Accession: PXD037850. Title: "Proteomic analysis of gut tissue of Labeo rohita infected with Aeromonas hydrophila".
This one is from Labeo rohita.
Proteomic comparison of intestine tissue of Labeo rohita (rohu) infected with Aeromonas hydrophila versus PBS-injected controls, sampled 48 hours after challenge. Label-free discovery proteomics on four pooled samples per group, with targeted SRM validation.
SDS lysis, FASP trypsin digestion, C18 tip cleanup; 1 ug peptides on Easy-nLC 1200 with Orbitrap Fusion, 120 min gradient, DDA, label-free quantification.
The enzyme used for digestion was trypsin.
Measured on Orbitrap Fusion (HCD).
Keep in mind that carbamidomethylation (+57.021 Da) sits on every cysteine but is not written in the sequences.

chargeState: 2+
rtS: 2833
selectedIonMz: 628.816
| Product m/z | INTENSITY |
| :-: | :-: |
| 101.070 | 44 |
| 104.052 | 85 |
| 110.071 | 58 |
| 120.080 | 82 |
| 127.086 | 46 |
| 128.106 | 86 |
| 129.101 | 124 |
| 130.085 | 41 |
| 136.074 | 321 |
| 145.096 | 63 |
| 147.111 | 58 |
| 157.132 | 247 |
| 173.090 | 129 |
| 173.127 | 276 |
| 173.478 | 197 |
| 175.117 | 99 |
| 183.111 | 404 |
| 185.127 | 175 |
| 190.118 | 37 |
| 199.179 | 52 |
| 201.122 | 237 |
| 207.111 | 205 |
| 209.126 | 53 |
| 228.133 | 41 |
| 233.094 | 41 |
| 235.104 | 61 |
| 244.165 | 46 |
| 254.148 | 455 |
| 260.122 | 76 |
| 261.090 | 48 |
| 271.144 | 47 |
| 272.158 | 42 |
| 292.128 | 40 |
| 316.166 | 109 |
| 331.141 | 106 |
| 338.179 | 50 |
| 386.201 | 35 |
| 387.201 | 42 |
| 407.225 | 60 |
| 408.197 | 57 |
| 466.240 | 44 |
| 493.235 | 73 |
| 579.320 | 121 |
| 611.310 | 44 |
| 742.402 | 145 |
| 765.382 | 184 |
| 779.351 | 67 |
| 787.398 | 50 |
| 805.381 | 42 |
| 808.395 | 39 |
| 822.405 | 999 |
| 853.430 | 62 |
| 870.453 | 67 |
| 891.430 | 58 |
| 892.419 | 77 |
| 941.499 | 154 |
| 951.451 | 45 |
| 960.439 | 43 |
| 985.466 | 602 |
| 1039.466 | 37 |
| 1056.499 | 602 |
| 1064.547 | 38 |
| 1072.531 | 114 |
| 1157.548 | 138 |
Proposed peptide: VTAYGGELQYR (very high)
Chemical formula: C56H85N15O18
Calculated monoisotopic mass: 1255.6197 Da
Matched intensity: 64%
Backbone bonds with an ion: 9 of 10
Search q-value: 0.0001
Measured neutral mass: 1255.617 Da
Peak identities: 101.070 (Q immonium) | 136.074 (Y immonium) | 145.096 (int. TA-CO) | 173.090 (int. TA) | 173.127 (a2+) | 175.117 (y1+) | 183.111 (b2-H2O+) | 201.122 (b2+) | 207.111 (int. AY-CO) | 235.104 (int. AY) | 244.165 (a3+) | 254.148 (b3-H2O+) | 272.158 (b3+) | 292.128 (int. QY) | 338.179 (y2+) | 466.240 (y3+) | 493.235 (y8++) | 579.320 (y4+) | 765.382 (y6+) | 805.381 (y7-NH3+) | 822.405 (y7+) | 985.466 (y8+) | 1039.466 (y9-NH3+) | 1056.499 (y9+) | 1157.548 (y10+)